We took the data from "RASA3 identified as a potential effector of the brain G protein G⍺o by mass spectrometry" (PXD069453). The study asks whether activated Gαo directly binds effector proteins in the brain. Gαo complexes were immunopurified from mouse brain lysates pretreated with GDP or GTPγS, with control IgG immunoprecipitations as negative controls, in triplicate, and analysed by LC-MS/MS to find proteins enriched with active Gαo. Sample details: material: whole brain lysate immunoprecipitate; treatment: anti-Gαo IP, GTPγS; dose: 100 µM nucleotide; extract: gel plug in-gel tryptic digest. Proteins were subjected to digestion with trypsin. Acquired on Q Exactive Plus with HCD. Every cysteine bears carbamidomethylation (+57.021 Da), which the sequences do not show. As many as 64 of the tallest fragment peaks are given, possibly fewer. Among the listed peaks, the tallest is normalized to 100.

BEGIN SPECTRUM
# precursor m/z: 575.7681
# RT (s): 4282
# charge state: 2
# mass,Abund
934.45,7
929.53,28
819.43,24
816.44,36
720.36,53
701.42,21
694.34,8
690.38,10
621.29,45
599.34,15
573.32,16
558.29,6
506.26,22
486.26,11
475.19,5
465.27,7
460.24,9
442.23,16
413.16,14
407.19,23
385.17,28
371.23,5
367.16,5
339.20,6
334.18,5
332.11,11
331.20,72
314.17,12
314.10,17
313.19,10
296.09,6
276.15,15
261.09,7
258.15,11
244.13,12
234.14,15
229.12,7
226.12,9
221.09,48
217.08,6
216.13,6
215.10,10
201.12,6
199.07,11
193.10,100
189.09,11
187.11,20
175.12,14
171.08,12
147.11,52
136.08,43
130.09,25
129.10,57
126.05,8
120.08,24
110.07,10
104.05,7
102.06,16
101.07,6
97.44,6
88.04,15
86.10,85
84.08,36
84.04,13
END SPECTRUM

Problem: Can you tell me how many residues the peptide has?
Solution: The peptide is 10 residues long.

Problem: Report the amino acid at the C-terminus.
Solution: That is lysine (K).

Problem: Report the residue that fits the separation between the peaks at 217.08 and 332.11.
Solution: The spacing of 115.03 matches aspartate (D), whose residue mass is 115.03.

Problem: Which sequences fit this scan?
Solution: ESDVVDVMEK
Confidence: near certain, 99%

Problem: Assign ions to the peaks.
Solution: y1 147.11 | y2 276.15 | y3 407.19 | y4 506.26 | y5 621.29 | y6 720.36 | y7 819.43 | y8 934.45 | b2 217.08 | b3 332.11 | y1-H2O 129.10 | y1-NH3 130.09 | y2-H2O 258.15 | b2-H2O 199.07 | b3-H2O 314.10 | b4-H2O 413.16 | a1 102.06 | a2 189.09 | internal DVV 314.17 | internal DVME 475.19 | imm E-H2O 84.04 | imm K-NH3 84.08 | imm D 88.04 | imm M 104.05
Further peaks fit a co-eluting peptide: GYLDKLEPSK, charge 2, m/z 575.31; its peaks: b2 221.09 | y2 234.14 | y3 331.20 | b3 334.18 | y4 460.24 | y5 573.32 | b6 690.38 | y6 701.42 | y7 816.44 | y8 929.53